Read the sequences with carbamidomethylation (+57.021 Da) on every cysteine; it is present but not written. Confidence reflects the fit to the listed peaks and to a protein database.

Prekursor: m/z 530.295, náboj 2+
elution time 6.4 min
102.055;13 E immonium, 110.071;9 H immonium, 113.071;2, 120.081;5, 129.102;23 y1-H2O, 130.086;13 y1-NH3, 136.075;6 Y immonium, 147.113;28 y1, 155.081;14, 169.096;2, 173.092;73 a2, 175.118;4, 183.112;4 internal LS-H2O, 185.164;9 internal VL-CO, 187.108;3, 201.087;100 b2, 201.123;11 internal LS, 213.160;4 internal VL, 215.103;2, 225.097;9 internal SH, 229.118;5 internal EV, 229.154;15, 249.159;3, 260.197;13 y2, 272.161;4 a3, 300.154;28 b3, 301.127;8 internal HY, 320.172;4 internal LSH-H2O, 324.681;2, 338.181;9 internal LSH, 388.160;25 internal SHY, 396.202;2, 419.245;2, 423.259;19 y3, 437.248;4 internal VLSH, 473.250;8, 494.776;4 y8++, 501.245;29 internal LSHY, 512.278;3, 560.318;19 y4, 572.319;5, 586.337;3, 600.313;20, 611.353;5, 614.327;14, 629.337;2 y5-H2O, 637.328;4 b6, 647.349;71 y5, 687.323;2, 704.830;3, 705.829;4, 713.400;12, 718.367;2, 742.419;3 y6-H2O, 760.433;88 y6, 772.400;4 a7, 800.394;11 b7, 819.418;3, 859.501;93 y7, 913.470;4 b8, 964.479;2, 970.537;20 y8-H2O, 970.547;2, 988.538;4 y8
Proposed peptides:
1. AEVLSHYIK | 0.99
Elemental formula: C49H78N12O14
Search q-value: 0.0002
Observed mass: 1058.575 Da
Stretches of unproven order: none

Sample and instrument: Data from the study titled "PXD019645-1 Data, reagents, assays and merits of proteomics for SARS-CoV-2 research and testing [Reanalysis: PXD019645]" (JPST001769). The sample was digested using trypsin. MS instrument: Orbitrap Fusion Lumos.